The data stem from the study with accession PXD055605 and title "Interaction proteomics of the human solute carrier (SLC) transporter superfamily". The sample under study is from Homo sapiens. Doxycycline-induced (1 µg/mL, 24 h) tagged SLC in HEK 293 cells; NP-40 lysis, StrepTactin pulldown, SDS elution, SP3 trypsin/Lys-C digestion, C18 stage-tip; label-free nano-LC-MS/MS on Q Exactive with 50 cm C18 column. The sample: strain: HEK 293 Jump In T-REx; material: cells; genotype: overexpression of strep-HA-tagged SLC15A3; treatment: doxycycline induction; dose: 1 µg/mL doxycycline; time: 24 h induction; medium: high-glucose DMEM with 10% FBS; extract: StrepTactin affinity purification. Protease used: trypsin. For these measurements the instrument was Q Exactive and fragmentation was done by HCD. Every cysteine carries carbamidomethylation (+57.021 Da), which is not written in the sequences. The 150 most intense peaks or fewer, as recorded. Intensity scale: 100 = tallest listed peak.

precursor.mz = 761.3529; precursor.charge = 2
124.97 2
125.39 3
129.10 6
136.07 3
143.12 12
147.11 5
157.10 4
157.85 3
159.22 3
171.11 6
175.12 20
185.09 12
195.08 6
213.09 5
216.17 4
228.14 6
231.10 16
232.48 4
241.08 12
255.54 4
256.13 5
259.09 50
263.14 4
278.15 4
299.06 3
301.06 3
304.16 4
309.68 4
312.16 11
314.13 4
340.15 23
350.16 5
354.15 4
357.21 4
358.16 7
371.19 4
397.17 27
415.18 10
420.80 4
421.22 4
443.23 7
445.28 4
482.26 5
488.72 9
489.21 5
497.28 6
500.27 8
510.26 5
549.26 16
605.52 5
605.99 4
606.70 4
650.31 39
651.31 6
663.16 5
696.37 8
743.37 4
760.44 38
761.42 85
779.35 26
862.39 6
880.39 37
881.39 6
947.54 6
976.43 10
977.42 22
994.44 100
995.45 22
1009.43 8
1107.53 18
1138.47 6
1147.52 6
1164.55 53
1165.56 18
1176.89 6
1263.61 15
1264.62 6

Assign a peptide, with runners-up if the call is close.
EEVGINTETSSAER 99%

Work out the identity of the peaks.
- y(9), 994.44
- y(11), 1164.55
- b(2), 259.09
- y(6), 650.31
- y(8), 880.39
- b(4)-H2O, 397.17
- y(7), 779.35
- b(3)-H2O, 340.15
- y(9)-NH3, 977.42
- y(9) iso1, 995.45
- y(1), 175.12
- y(10), 1107.53
- a(2), 231.10
- y(5), 549.26
- y(12), 1263.61
- int GI-CO, 143.12
- b(2)-H2O, 241.08
- b(4), 415.18
- y(9)-H2O, 976.43
- y(9)-H2O 2+, 488.72
- b(3), 358.16
- y(8)-H2O, 862.39
- y(8) iso1, 881.39
- b(11), 1147.52
- int IN, 228.14
- y(6) iso1, 651.31
- int GI, 171.11
- int VG-CO, 129.10
- b(5)-H2O, 510.26
- y(9)-NH3 2+, 489.21
- y(2), 304.16
- b(7), 743.37
- int VG, 157.10

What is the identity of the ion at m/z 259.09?
The peak at m/z 259.09 is the ion b(2), which here means the first 2 residues (EE), charge 1+.